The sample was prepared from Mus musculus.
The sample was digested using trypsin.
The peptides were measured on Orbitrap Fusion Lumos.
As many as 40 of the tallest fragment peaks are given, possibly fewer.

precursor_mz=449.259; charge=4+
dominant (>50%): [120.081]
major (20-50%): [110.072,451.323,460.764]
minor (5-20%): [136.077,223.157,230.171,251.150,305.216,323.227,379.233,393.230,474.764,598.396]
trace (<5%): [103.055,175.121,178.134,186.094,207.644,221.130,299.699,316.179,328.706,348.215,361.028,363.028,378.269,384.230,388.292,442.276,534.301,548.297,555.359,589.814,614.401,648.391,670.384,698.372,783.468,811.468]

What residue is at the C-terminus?
K, lysine.

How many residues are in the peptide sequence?
The peptide is 9 residues long.

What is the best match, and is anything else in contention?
{"[TMTpro]-HLTEYFTFK[TMTpro]": 0.99}

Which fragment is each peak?
110.072 -> H immonium | 120.081 -> F immonium | 136.077 -> Y immonium | 299.699 -> y2²⁺ | 305.216 -> tag ion | 328.706 -> b3²⁺ | 384.230 -> b4-H2O²⁺ | 393.230 -> b4²⁺ | 442.276 -> b1 | 451.323 -> y1 | 474.764 -> b5²⁺ | 548.297 -> b6²⁺ | 555.359 -> b2 | 589.814 -> b7-H2O²⁺ | 598.396 -> y2

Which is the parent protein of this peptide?
Protein phosphatase 3 catalytic subunit alpha (Ppp3ca, P63328), residues 155 to 163; number of other genes with the same peptide: 2.

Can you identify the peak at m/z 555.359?
The ion observed at m/z 555.359 is b2. It represents the first 2 residues (HL), charge 1+.

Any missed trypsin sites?
No missed sites.

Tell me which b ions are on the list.
b1, b2, b3, b4, b5 and b6.